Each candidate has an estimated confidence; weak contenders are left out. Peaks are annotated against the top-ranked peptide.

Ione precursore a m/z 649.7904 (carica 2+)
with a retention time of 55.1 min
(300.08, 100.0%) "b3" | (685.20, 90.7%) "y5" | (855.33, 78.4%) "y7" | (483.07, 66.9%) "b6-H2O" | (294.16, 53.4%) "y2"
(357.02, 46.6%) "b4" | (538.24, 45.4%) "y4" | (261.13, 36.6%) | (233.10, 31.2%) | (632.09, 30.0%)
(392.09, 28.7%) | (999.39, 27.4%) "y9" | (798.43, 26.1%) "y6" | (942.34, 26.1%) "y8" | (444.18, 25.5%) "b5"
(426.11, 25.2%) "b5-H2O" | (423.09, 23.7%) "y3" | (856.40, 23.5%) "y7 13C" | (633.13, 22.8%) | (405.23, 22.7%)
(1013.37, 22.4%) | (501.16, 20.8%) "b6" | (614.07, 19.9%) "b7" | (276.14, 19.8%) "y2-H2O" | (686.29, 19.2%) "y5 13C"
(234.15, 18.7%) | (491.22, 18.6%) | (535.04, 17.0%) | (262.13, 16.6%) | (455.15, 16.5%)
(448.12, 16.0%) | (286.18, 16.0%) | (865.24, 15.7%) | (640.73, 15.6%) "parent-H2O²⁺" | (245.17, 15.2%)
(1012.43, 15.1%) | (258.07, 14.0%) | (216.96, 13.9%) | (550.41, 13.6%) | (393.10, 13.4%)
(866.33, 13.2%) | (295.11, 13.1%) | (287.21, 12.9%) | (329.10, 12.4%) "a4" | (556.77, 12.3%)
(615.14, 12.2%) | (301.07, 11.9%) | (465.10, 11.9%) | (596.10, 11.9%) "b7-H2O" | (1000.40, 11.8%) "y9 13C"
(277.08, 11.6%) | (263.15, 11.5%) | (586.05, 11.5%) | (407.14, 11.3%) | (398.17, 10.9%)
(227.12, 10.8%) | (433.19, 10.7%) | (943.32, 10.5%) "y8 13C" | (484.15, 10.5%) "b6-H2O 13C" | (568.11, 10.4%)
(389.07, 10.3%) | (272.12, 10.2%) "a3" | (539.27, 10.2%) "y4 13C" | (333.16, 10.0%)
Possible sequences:
- (-17.03)-QGMGSGLFDEFK | 0.99
Mods: cyclisation to pyroglutamate on the N-terminus; Chemical formula: C58H83N13O19S; Calculated mass: 1297.5649 Da; Bond coverage: 8 of 11; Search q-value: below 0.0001; Source protein: Polyketide biosynthesis malonyl CoA-acyl carrier protein transacylase PksC (pksC, O34825); Protein's organism: Bacillus subtilis; Observed mass: 1297.566 Da; Order not fixed by the main ion series: Q1-M3, F11-K12

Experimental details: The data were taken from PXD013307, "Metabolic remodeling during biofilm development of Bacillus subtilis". In terms of species, the sample is from Bacillus subtilis subsp. subtilis NCIB 3610 = ATCC 6051 = DSM 10. Sample conditions: strain: NCIB 3610; material: pellicle biofilm cells; time: 28 h. Enzyme: trypsin. Note that fragmentation was by HCD. MS2 resolution: low (0.5 m/z tolerance).